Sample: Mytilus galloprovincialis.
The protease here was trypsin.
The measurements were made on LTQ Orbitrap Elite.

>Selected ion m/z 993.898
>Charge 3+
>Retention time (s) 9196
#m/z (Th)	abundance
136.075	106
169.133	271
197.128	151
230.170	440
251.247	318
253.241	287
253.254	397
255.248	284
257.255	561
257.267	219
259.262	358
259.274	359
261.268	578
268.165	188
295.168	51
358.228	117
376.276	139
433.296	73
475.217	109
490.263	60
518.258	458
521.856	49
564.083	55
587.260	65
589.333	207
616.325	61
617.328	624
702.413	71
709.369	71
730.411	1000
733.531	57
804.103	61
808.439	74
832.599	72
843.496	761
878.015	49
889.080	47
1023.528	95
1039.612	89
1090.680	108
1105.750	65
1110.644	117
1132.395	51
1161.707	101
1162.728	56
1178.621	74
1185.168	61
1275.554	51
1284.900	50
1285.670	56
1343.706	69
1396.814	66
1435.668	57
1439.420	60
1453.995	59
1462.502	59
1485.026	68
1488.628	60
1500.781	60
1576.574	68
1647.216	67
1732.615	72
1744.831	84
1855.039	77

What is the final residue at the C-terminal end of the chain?
The residue is lysine (K).

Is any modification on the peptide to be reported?
Yes, the peptide has a TMT 6/10/11-plex tag on the N-terminus, carbamidomethylation on C2, a TMT 6/10/11-plex tag on K19 and a TMT 6/10/11-plex tag on K20.

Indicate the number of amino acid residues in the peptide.
It contains 20 residues.

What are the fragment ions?
376.276 = y1; 733.531 = y2; 832.599 = y3; 1090.680 = y5; 1161.707 = y6; 358.228 = b1; 518.258 = b2; 617.328 = b3; 730.411 = b4; 843.496 = b5; 1039.612 = b7; 1110.644 = b8; 490.263 = a2; 589.333 = a3; 702.413 = a4; 268.165 = int(PVA); 475.217 = int(PVYD); 136.075 = immonium Y; 230.170 = intact tag

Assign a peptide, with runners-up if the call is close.
[TMT6plex]-QC[Carbamidomethyl]VIIPVAPVYDAYAEEVK[TMT6plex]K[TMT6plex], 0.99

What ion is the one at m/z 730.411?
m/z 730.411: b4, the first 4 residues (QCVI), charge 1+.

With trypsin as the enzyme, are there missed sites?
1, namely after K19.